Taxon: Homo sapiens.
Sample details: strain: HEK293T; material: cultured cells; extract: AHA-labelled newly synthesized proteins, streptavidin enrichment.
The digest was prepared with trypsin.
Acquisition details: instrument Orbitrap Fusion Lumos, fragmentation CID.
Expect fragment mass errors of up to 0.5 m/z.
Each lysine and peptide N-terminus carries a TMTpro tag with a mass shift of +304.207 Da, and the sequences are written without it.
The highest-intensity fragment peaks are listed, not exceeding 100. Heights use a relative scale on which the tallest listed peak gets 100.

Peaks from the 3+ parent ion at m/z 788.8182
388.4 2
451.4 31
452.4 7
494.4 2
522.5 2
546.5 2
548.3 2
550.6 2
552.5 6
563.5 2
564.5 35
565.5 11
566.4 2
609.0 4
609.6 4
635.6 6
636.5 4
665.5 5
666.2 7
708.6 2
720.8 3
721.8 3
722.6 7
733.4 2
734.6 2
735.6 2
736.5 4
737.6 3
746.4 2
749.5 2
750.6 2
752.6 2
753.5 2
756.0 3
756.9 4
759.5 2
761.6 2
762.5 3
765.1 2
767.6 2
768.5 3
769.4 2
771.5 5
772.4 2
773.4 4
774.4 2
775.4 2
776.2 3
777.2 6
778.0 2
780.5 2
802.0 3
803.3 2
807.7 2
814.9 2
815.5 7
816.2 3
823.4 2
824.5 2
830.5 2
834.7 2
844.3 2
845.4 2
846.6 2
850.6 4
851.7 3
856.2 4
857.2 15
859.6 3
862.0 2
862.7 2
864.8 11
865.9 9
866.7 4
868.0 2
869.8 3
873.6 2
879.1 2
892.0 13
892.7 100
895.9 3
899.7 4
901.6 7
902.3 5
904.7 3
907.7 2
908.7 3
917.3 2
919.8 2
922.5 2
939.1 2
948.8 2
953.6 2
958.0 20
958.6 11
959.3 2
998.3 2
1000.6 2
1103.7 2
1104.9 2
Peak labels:
451.4,y1
452.4,y1 M+1
564.5,y2
565.5,y2 M+1
635.6,y3
736.5,y4
850.6,b5
892.0,b15-H2O 2+
958.0,b16 2+
Best hit: DIFGLGPVLLLDATALK
P(correct): 99%
Alternatives: none
PTMs: only the fixed ones; Elemental formula: C99[13C]14H188N20[15N]4O29; Calculated mass: 2363.4325 Da; Share of listed intensity explained: 25%; Backbone bonds with an ion: 5 of 16; Order not shown by the fragments: D1-L5, G6-A13